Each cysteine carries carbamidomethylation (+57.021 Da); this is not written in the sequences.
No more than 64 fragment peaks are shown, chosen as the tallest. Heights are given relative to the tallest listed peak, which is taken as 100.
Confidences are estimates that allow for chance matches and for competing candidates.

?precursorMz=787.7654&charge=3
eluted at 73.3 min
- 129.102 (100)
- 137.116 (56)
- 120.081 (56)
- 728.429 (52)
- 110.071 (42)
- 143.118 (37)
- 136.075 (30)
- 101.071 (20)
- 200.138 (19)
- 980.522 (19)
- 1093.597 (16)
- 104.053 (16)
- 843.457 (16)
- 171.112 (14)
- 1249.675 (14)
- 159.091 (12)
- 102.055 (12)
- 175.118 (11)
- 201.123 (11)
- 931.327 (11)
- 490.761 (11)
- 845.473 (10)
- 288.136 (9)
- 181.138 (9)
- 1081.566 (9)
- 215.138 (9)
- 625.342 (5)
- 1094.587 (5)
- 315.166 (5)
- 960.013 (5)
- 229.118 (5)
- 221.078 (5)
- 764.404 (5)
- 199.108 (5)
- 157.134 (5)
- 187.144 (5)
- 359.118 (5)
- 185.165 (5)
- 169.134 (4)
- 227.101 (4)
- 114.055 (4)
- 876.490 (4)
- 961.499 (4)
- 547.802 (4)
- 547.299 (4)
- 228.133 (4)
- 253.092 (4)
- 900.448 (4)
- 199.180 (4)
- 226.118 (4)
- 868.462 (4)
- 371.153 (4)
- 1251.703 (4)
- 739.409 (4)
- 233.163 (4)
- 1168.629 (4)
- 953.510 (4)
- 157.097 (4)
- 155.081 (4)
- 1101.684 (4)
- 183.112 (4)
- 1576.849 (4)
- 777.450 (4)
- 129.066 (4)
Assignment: AKDQDILDLVGVLHDPETLLR with an M+1 precursor
Est. probability: 0.90
Theoretical neutral mass: 2359.2747 Da; Intensity explained: 36%; Observed mass: 2360.274 Da (M+1 peak); Stretches of unproven order: A1-K2, Q4-I6, D8-V10, P16-L20
Peak annotations:
728.429 y6
110.071 Imm-H
101.071 Imm-Q
200.138 b2
980.522 y8
1093.597 y9
843.457 y7
1249.675 y11
102.055 Imm-E
175.118 y1
490.761 y8 2+
845.473 y15 2+
625.342 y11 2+
1094.587 b10-NH3
315.166 b3
359.118 internal DQD
547.802 y9 2+ iso1
547.299 y9 2+
1168.629 b11
183.112 b2-NH3
1576.849 y14

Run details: Organism of origin: Homo sapiens. Proteolytic enzyme: trypsin. The fragments were produced by HCD.